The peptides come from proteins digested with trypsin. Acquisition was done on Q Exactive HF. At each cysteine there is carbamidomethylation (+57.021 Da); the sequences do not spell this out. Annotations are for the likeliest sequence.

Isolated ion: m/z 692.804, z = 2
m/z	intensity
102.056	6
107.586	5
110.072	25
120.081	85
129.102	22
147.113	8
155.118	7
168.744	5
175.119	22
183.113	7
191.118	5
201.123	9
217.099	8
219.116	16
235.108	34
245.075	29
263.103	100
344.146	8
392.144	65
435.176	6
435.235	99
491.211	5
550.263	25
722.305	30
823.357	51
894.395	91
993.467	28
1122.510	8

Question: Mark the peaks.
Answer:
175.119 → y1 +R
435.235 → y3 +PY
550.263 → y4 +D
722.305 → y6 +GD
823.357 → y7 +T
894.395 → y8 +A
993.467 → y9 +V
1122.510 → y10 +E
263.103 → b2 +FD
392.144 → b3 +E
491.211 → b4 +V
235.108 → a2
245.075 → internal DE
344.146 → internal DEV
102.056 → imm(E)
120.081 → imm(F)

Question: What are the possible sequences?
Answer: FDEVATGDDPYR
Probability: 0.99
Other contenders: -

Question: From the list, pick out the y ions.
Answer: y1, y3, y4, y6, y7, y8, y9 and y10.

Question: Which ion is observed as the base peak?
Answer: The peak at m/z 263.103 is the ion b2, which here means the first 2 residues (FD), charge 1+.

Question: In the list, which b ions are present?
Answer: b2, b3 and b4.

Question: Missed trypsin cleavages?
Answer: None.